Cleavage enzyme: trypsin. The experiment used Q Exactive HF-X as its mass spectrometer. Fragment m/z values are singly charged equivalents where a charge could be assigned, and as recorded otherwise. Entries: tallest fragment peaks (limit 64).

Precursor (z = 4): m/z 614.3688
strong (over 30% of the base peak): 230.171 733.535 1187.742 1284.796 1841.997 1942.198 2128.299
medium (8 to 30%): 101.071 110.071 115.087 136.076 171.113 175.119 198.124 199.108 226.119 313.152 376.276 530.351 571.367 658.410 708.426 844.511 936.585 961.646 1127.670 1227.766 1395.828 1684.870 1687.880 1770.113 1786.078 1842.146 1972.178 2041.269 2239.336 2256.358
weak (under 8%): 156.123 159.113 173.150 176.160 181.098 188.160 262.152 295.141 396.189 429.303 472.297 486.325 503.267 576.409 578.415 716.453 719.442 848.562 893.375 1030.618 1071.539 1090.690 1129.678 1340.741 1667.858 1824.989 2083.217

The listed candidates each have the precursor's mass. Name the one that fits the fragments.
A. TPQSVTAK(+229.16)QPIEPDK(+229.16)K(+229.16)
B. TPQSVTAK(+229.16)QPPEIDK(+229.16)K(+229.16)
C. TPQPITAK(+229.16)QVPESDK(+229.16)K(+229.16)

Pick B, TPQSVTAK(+229.16)QPPEIDK(+229.16)K(+229.16).

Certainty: 99%
Fragment assignments: 376.276 y1+, 733.535 y2+, 848.562 y3+, 961.646 y4+, 1090.690 y5+, 1187.742 y6+, 1284.796 y7+, 1770.113 y9+, 1942.198 y11+, 2041.269 y12+, 2128.299 y13+, 2256.358 y14+, 199.108 b2+, 1395.828 y8-NH3+, 2239.336 y14-NH3+, 181.098 b2-H2O+, 396.189 b4-H2O+, 171.113 a2+, 198.124 int. PQ-CO, 226.119 int. PQ, 295.141 int. PQS-H2O, 313.152 int. PQS, 429.303 int. AK(+229.16), 486.325 int. K(+229.16)Q, 530.351 int. TAK(+229.16), 658.410 int. TAK(+229.16)Q, 101.071 imm. Q, 230.171 intact tag